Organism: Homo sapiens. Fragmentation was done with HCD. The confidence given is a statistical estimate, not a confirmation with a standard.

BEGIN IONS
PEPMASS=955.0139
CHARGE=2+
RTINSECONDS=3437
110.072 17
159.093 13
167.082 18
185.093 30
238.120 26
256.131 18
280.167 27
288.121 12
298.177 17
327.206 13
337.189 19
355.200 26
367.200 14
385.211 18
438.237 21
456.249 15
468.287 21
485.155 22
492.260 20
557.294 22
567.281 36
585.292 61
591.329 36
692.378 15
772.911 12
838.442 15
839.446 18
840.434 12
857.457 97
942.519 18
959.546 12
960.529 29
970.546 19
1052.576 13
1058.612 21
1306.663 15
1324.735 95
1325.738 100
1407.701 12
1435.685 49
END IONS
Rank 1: PSISAEPGTVIPLGSHVTF (90%)
Molecular formula: C87H137N21O27 | Monoisotopic mass: 1907.9993 Da | Error: +7.3 ppm | Cleavages seen: 7 of 18 | Protein: Leukocyte-associated immunoglobulin-like receptor 1 (LAIR1, Q6GTX8) | Species: Homo sapiens | Order not fixed by the main ion series: P1-S2, P7-V10, P12-F19
Annotated peaks:
imm. H: 110.072
b2-H2O: 167.082
b2: 185.093
internal PGT-H2O: 238.120
internal PGT: 256.131
b3-H2O: 280.167
internal SAE: 288.121
b3: 298.177
internal PGTV: 355.200
b4-H2O: 367.200
b4: 385.211
b5-H2O: 438.237
b5: 456.249
internal PGTVI: 468.287
internal PLGSH: 492.260
a6: 557.294
b6-H2O: 567.281
b6: 585.292
internal PLGSHV: 591.329
y8-H2O: 839.446
y8: 857.457
y9: 970.546
b11: 1052.576
y13: 1324.735
y13 M+1: 1325.738